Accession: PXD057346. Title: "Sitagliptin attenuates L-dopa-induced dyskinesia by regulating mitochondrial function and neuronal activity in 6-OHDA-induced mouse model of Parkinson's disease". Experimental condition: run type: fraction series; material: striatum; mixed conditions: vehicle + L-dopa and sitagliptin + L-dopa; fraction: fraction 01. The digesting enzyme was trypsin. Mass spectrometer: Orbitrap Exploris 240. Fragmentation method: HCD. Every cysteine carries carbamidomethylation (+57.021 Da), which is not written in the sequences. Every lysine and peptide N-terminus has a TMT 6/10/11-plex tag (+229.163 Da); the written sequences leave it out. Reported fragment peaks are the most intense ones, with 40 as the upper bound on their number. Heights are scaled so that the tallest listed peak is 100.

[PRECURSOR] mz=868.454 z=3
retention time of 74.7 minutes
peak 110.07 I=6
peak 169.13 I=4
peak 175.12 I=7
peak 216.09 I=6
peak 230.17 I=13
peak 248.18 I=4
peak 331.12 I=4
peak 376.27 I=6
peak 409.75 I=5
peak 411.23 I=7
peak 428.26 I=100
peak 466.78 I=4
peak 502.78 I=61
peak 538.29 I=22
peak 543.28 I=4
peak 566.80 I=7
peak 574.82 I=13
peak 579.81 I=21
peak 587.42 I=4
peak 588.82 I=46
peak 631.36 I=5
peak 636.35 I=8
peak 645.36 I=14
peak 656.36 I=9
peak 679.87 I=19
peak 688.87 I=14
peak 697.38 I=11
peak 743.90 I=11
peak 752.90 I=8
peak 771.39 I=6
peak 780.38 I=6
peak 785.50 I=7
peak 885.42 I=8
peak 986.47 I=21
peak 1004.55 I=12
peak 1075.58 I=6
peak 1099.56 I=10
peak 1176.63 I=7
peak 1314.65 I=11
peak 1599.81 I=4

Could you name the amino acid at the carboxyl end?
R = arginine.

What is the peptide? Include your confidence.
1. KACADATLSQITNN(+0.98)IDPVGR [very likely]

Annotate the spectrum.
175.12  y1
428.26  y4
543.28  y5
656.36  y6
771.39  y7
885.42  y8
986.47  y9
1099.56  y10
1314.65  y12
1599.81  y15
587.42  b1
409.75  b3++
1004.55  b5
502.78  b5++
1075.58  b6
538.29  b6++
1176.63  b7
588.82  b7++
645.36  b8++
688.87  b9++
752.90  b10++
411.23  y4-NH3
579.81  b7-H2O++
636.35  b8-H2O++
679.87  b9-H2O++
743.90  b10-H2O++
216.09  internal-SQ
331.12  internal-TNN(+0.98)
230.17  tag ion

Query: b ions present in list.
b1, b3, b5, b6, b7, b8, b9 and b10.

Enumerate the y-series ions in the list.
y1, y4, y5, y6, y7, y8, y9, y10, y12 and y15.